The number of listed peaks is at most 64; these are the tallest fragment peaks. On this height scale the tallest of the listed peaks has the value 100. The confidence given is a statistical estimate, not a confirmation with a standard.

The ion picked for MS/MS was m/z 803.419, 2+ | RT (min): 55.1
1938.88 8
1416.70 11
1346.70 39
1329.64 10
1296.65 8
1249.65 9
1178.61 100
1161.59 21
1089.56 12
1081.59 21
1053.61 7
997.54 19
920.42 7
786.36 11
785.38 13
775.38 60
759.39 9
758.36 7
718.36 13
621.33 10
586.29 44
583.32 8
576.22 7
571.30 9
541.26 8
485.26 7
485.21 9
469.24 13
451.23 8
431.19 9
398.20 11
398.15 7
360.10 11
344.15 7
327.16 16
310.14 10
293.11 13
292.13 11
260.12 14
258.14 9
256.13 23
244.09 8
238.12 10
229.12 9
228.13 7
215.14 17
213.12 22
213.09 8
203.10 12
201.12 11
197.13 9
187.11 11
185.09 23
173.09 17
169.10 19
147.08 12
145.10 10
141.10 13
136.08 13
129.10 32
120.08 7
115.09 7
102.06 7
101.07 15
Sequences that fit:
* TASPAPSTRVITNQY	0.90
Mods: none; Chemical formula: C69H112N20O24; Calculated mass: 1604.8158 Da; Intensity explained: 36%; Bonds covered: 6 of 14; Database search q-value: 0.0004; Source protein: PDZ and LIM domain protein 1 (Pdlim1, O70400); Location: 128-142; Observed mass: 1604.823 Da; Stretches of unproven order: T1-A2, P6-I11, T12-N13, Q14-Y15
Annotation: 310.14: y2, 1178.61: y10, 1249.65: y11, 1346.70: y12, 173.09: b2, 260.12: b3, 1081.59: b11, 292.13: y2-H2O, 293.11: y2-NH3, 1161.59: y10-NH3, 1416.70: y13-NH3, 145.10: a2, 1053.61: a11, 238.12: ASP-H2O internal, 256.13: ASP internal, 327.16: ASPA internal, 136.08: immonium Y

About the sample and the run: The sample originates from Mus musculus. The workflow contained no protease digestion step. The mass spectrometer was Q Exactive.